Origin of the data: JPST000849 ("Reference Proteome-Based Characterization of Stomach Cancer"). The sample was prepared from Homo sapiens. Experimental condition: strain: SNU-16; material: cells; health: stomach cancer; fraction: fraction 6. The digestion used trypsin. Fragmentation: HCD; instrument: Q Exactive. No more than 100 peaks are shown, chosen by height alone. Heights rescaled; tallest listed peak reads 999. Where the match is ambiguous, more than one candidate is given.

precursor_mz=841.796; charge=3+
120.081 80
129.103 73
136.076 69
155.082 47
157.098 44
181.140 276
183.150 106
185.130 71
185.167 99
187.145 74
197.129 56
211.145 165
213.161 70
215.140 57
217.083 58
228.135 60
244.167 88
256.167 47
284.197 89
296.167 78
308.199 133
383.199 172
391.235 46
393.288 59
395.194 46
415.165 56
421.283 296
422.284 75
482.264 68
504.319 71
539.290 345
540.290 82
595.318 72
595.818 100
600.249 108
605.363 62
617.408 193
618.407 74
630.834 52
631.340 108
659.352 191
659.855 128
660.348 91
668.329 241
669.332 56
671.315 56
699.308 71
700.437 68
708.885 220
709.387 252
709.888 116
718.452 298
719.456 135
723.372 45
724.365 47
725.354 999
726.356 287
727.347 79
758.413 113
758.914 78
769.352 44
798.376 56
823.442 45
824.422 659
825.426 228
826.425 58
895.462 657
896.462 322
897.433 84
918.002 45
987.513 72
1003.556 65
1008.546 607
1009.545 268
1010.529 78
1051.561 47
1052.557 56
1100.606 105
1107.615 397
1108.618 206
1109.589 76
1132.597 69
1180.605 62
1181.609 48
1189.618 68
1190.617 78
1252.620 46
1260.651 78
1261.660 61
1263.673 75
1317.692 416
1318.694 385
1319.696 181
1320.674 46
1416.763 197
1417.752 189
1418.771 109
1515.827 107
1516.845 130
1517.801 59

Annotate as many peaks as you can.
181.140 y1+; 296.167 y2+; 383.199 y3+; 482.264 y4+; 539.290 y5+; 668.329 y6+; 725.354 y7+; 824.422 y8+; 895.462 y9+; 1008.546 y10+; 1107.615 y11+; 211.145 b2+; 308.199 b3+; 421.283 b4+; 617.408 b6+; 718.452 b7+; 1317.692 b14+; 1416.763 b15+; 1515.827 b16+; 700.437 b7-H2O+; 183.150 a2+; 393.288 a4+; 129.103 GV-CO internal; 155.082 PG internal; 157.098 GV internal; 185.130 IA internal; 185.167 VI-CO internal; 197.129 PV internal; 213.161 VI internal; 228.135 AGV internal; 256.167 GVV internal; 284.197 VIA internal; 415.165 PGME internal; 504.319 PPLPV internal; 422.284 b4+ iso1; 540.290 y5+ iso1; 618.407 b6+ iso1; 669.332 y6+ iso1; 719.456 b7+ iso1; 726.356 y7+ iso1; 825.426 y8+ iso1; 826.425 y8+ iso2; 896.462 y9+ iso1; 1009.545 y10+ iso1; 1108.618 y11+ iso1; 1318.694 b14+ iso1; 1319.696 b14+ iso2

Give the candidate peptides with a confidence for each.
* LPPLPVTPGMEGAGVVIAVGEGVSDR(+6): strong

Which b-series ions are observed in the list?
b2, b3, b4, b6, b7, b14, b15 and b16.

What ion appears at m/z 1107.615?
Ion y11+ is the peak at m/z 1107.615: the last 11 residues (VIAVGEGVSDR), charge 1+.

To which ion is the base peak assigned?
The signal at m/z 725.354 is annotated y7+: the last 7 residues (GEGVSDR), charge 1+.

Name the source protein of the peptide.
Synaptic vesicle membrane protein VAT-1 homolog (VAT1, Q99536), residues 103 to 128.